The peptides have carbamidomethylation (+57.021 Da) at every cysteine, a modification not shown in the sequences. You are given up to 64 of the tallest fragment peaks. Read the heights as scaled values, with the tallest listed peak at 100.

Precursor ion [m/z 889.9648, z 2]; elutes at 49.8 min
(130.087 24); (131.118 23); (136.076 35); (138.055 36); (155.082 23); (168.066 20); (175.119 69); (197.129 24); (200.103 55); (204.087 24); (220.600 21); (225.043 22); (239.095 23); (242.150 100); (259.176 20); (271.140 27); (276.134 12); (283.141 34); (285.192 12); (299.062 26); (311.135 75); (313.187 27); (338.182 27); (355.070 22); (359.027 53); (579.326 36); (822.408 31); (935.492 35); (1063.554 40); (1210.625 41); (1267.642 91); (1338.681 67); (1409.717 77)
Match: GALQAAGFQLNEQLYR (firm)
Mods: none; Theoretical neutral mass: 1777.9111 Da; Error: +2.2 ppm; Explained intensity: 61%; Backbone bonds with an ion: 11 of 15; From protein: Calpain small subunit 1 (LPCAT2, A0A9L0SMK5); Species: Equus caballus; Precursor neutral mass: 1777.915 Da
Peak labels: 242.150 b(3), 1267.642 y(10), 1409.717 y(12), 175.119 y(1), 1338.681 y(11), 200.103 int QA, 1210.625 y(9), 1063.554 y(8), 579.326 y(4), 935.492 y(7), 136.076 imm. Y, 822.408 y(6), 338.182 y(2), 313.187 int ALQ, 271.140 int QAA, 276.134 int FQ

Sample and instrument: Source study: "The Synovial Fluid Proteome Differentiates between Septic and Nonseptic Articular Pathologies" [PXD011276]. Organism of origin: Equus caballus. Recorded for this sample: material: synovial fluid; health: osteoarthritis; extract: ProteoMiner low-abundance protein enrichment, on-bead tryptic digest. For digestion, trypsin was used. Spectrometer: Q Exactive.